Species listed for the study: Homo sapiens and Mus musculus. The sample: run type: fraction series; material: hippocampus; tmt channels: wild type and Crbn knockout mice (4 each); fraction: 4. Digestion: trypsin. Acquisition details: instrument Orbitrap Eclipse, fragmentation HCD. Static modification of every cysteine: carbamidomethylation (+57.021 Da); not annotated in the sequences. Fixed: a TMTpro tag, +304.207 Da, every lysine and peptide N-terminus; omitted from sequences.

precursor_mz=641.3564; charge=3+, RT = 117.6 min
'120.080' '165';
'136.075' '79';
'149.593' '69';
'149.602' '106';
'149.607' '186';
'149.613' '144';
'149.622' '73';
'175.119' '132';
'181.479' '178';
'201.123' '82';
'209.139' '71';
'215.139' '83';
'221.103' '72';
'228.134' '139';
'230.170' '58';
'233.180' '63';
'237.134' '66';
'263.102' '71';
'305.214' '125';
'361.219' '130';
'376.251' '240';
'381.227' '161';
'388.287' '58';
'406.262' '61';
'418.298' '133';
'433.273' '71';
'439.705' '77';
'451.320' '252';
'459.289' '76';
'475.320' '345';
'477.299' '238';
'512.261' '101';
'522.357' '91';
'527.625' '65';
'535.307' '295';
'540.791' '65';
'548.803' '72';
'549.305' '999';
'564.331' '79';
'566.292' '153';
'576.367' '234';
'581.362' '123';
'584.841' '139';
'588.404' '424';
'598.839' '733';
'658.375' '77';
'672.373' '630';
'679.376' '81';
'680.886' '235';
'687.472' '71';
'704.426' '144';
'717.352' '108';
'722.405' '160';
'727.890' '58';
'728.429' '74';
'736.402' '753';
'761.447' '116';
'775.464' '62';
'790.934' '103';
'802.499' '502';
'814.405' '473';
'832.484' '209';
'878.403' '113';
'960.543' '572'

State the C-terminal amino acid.
The residue is proline (P).

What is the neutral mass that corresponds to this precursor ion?
1921.047 Da = 3 × (m/z − 1.00728).

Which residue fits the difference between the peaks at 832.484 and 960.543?
Delta = 128.059; match: glutamine (Q) (residue mass 128.059).

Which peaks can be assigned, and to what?
215.139 -> y(2); 376.251 -> b(1); 477.299 -> b(2); 576.367 -> b(3); 704.426 -> b(4); 761.447 -> b(5); 832.484 -> b(6); 960.543 -> b(7); 549.305 -> b(8) 2+; 598.839 -> b(9) 2+; 672.373 -> b(10) 2+; 736.402 -> b(11) 2+; 459.289 -> b(2)-H2O; 540.791 -> b(8)-NH3 2+; 727.890 -> b(11)-NH3 2+; 201.123 -> internal-TV; 209.139 -> internal-HV-CO; 228.134 -> internal-VQ; 237.134 -> internal-HV; 512.261 -> internal-QHVF; 120.080 -> imm. F; 305.214 -> whole tag

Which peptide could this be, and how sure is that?
ATVQGAQHVFQHVVP, probability 99%

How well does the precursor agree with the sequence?
The theoretical m/z is 641.3571, which gives an error of -1.1 ppm.

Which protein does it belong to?
Bleomycin hydrolase (Blmh, Q8R016, Mus musculus), residues 44 to 58.

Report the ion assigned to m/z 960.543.
m/z 960.543: b(7), the first 7 residues (ATVQGAQ), charge 1+.

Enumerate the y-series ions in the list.
y2.